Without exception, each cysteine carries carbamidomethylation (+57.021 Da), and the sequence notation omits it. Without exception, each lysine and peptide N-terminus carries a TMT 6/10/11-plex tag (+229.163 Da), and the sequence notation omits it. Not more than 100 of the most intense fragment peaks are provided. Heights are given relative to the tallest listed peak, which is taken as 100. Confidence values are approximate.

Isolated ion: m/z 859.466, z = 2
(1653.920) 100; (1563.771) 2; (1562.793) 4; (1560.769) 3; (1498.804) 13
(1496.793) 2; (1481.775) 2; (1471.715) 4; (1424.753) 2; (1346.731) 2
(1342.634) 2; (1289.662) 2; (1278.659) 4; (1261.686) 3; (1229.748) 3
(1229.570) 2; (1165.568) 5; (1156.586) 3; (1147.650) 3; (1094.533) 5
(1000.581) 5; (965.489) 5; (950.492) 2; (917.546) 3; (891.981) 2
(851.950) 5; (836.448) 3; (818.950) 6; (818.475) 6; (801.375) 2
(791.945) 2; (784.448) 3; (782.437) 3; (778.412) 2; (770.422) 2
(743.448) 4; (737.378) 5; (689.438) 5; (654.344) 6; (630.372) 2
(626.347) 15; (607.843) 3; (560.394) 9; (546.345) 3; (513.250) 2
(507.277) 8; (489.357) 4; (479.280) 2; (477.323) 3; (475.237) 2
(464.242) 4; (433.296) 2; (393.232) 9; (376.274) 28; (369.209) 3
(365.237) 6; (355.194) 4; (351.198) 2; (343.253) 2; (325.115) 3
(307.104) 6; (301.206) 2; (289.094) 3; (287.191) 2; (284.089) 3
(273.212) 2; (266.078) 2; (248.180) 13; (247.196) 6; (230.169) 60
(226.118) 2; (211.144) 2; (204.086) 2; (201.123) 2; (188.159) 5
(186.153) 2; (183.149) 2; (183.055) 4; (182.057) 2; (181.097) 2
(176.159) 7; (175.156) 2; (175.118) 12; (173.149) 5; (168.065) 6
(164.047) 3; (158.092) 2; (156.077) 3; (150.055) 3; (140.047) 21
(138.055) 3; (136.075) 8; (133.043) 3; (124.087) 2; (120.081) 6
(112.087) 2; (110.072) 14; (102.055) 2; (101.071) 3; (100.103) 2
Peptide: YNFM[Oxidation]VEEAIK (99%)
PTMs: oxidation on M4
Monoisotopic mass: 1716.9162 Da
Protein match: H15 domain-containing protein (NEMVEDRAFT_v1g29518, A7SGC7)
Protein positions: 4-13
Stretches of unproven order: none
Ion assignments: 102.055 [immonium E], 120.081 [immonium F], 136.075 [immonium Y], 230.169 [tag ion], 365.237 [a1], 376.274 [y1], 393.232 [b1], 479.280 [a2], 489.357 [y2], 507.277 [b2], 560.394 [y3], 626.347 [a3], 654.344 [b3], 689.438 [y4], 737.378 [b4-CH4SO], 801.375 [b4], 818.475 [y5], 836.448 [b5-CH4SO], 917.546 [y6], 965.489 [b6-CH4SO], 1000.581 [y7-CH4SO], 1094.533 [b7-CH4SO], 1147.650 [y8-CH4SO], 1165.568 [b8-CH4SO], 1229.570 [b8], 1261.686 [y9-CH4SO], 1278.659 [b9-CH4SO], 1342.634 [b9]

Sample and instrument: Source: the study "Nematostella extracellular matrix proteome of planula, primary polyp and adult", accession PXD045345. Source organism: Nematostella vectensis. Recorded for this sample: material: decellularized mesoglea (extracellular matrix). The digestion used trypsin. Spectra were acquired on Q Exactive.